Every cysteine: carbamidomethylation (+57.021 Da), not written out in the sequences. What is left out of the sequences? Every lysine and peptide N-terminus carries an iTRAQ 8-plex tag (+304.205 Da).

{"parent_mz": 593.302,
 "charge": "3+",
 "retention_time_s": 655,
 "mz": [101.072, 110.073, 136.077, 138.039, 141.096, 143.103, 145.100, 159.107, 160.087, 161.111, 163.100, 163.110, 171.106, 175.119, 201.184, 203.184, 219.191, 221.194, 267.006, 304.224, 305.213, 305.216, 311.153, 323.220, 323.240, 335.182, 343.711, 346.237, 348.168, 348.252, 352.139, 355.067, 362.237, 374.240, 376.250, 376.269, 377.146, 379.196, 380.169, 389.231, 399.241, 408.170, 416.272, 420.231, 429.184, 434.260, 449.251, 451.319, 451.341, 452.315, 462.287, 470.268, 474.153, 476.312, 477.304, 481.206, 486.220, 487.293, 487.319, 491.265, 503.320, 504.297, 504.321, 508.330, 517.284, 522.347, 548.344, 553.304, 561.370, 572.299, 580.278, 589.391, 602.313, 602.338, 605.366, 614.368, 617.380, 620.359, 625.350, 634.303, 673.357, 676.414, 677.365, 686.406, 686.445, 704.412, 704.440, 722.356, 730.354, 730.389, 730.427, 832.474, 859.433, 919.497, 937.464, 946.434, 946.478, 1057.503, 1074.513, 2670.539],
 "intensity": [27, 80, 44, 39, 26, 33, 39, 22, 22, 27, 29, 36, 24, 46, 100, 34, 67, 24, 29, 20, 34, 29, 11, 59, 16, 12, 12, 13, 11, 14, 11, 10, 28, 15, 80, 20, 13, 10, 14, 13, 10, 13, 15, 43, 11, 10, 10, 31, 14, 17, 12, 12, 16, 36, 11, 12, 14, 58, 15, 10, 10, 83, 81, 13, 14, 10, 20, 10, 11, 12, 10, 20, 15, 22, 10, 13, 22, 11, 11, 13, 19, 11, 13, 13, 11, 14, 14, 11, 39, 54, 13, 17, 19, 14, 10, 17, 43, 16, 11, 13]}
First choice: AQLSQSEGADALQR (prob. 99%)
Modified residues: only the fixed ones; Molecular formula: C66[13C]7H124N23[15N]O27; Theoretical neutral mass: 1776.9273 Da; Bond coverage: 8 of 13
Peak assignments: y1 (175.119); y4 (487.293); y6 (673.357); y7 (730.389); y8 (859.433); y9 (946.478); y10 (1074.513); b1 (376.250); b4 (704.412); b5 (832.474); b6 (919.497); y3-NH3 (399.241); y4-NH3 (470.268); y10-NH3 (1057.503); b4-H2O (686.406); a1 (348.252); a2 (476.312); a3 (589.391); whole tag (305.213)

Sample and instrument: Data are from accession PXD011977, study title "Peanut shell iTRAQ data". Derived from Arachis hypogaea. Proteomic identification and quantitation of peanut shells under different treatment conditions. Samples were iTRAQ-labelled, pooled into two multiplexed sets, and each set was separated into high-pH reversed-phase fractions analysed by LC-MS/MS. The sample: run type: fraction series; material: shell; extract: high-pH reversed-phase peptide fraction; itraq channels: mixed treatment conditions. Digestion of the proteins employed trypsin. Recorded on TripleTOF 5600.